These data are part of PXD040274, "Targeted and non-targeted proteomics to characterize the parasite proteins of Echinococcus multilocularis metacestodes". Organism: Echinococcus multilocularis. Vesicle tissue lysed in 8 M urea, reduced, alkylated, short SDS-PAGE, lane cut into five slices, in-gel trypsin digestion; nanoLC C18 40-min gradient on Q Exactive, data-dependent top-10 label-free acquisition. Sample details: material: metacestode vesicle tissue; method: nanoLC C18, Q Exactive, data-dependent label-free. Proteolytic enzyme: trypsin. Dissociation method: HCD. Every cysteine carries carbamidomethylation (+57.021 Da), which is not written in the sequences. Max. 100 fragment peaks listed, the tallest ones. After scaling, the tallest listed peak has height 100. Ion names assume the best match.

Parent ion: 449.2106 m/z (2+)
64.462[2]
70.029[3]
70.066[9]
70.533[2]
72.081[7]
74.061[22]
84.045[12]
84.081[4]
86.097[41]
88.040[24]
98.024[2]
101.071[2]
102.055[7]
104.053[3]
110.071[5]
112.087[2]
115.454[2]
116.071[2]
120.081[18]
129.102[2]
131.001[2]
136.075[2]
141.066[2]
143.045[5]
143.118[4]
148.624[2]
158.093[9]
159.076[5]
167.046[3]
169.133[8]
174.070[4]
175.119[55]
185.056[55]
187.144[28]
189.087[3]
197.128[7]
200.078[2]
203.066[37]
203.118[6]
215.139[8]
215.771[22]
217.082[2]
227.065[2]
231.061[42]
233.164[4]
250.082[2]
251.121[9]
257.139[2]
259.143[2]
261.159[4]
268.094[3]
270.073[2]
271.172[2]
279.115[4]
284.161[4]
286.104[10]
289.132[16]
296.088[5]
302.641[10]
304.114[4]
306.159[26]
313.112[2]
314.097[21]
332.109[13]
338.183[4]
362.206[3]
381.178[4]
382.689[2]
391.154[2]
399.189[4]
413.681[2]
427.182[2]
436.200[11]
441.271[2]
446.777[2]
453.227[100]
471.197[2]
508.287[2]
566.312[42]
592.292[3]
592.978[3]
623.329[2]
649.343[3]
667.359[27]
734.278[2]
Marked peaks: y1 +R 175.119, y2 +M 306.159, y3 +F 453.227, y4 +L 566.312, y5 +T 667.359, b2 +DD 231.061, b3 +T 332.109, y1-17 158.093, y2-17 289.132, y3-17 436.200, y5-18 649.343, y6-18(2+) 382.689, b3-18 314.097, b4-18 427.182, a1 88.040, a2 203.066, a3 304.114, int. TL-28 187.144, int. DT-28 189.087, int. TL-18 197.128, int. TL 215.139, int. DT 217.082, int. LF-28 233.164, int. FM-28 251.121, int. LF 261.159, int. FM 279.115, int. TLF 362.206, immonium T 74.061, immonium L/I 86.097, immonium M 104.053, immonium R-17 112.087, immonium F 120.081
ID: DDTLFMR
Conf.: 99%
Calculated mass: 896.4062 Da
Precursor error: +0.5 ppm
Intensity explained: 69%
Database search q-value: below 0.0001
Observed mass: 896.407 Da
Order not shown by the fragments: none